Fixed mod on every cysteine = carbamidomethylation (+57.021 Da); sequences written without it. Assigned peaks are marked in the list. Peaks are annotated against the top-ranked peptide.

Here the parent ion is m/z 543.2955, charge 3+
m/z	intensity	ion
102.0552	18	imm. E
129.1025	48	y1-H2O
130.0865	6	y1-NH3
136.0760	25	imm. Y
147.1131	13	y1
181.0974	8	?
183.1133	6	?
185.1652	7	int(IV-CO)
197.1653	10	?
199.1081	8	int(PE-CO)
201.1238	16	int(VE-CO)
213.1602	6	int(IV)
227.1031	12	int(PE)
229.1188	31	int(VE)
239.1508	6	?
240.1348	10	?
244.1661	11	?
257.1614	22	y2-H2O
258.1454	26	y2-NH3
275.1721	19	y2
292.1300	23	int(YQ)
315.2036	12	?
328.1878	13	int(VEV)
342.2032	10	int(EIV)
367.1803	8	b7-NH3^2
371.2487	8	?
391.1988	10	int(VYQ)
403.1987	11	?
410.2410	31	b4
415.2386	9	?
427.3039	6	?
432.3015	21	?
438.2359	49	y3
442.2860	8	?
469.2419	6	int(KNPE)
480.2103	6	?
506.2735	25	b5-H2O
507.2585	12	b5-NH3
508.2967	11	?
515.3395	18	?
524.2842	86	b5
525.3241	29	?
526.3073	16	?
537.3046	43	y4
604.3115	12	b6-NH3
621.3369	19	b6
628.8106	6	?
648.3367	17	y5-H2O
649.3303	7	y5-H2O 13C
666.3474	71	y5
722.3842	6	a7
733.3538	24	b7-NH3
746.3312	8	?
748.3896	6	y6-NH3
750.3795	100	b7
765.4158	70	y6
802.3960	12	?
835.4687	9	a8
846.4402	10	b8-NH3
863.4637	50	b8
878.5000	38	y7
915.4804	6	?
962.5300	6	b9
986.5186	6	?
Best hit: [-18.0106]-EGLKNPEIVEVYQK
Assignment confidence: 99%
Formula: C74H118N18O23

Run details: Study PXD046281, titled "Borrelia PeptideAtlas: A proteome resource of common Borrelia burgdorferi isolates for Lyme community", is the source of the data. Sampled organism(s): Borreliella burgdorferi. Conditions of this sample: run type: fraction series; strain: B31-5A4; extract: total proteome, high pH reversed-phase fractionation; fraction: fraction 12.